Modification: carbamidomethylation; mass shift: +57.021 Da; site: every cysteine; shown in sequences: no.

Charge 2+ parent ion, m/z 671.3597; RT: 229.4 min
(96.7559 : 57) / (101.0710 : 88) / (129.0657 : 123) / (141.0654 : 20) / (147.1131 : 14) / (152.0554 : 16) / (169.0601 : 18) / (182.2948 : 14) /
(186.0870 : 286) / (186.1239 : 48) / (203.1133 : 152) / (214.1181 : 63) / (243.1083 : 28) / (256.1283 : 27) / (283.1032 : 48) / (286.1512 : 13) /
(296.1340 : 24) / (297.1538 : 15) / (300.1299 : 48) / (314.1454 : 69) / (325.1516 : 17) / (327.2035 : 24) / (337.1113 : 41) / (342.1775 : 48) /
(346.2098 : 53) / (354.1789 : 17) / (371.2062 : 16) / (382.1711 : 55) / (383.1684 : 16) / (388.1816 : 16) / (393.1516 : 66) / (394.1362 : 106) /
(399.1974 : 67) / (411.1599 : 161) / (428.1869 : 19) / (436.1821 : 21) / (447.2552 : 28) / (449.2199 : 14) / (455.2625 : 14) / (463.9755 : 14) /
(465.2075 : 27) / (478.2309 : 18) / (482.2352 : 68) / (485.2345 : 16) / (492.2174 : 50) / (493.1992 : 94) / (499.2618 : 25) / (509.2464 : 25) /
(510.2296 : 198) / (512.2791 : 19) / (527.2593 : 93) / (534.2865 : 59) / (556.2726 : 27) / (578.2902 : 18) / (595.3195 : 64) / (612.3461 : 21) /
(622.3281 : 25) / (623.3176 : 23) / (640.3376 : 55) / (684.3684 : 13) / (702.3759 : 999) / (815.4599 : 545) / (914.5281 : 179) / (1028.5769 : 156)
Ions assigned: 101.0710 [a2] | 129.0657 [b2] | 147.1131 [y1] | 186.0870 [b3] | 186.1239 [internal NV-CO] | 214.1181 [internal NV] | 243.1083 [internal QN] | 256.1283 [internal PAS] | 286.1512 [a4] | 296.1340 [b4-H2O] | 300.1299 [internal GQN] | 314.1454 [b4] | 327.2035 [internal NVI] | 342.1775 [internal QNV] | 346.2098 [y4] | 399.1974 [internal GQNV] | 411.1599 [b5-NH3] | 428.1869 [b5] | 447.2552 [y5] | 455.2625 [internal QNVI] | 485.2345 [internal PASTGA] | 499.2618 [a6] | 509.2464 [b6-H2O] | 510.2296 [b6-NH3] | 527.2593 [b6] | 534.2865 [y6] | 612.3461 [a7] | 622.3281 [b7-H2O] | 623.3176 [b7-NH3] | 640.3376 [b7] | 684.3684 [y8-H2O] | 702.3759 [y8] | 815.4599 [y9] | 914.5281 [y10] | 1028.5769 [y11]
Peptide candidates:
1. GAGQNVIPASTGAAK	99%
Modifications: none; Chemical formula: C56H96N18O20; Precursor error: +0.0 ppm; Matched intensity: 77%; Precursor neutral mass: 1340.705 Da; Residues the ladder does not order: G1-A2, P8-A9, G12-A14

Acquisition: The biological material was derived from Trichoplax sp. H2. Experimental condition: material: whole animals. Digestion: trypsin. Spectra were recorded on Q Exactive using HCD fragmentation.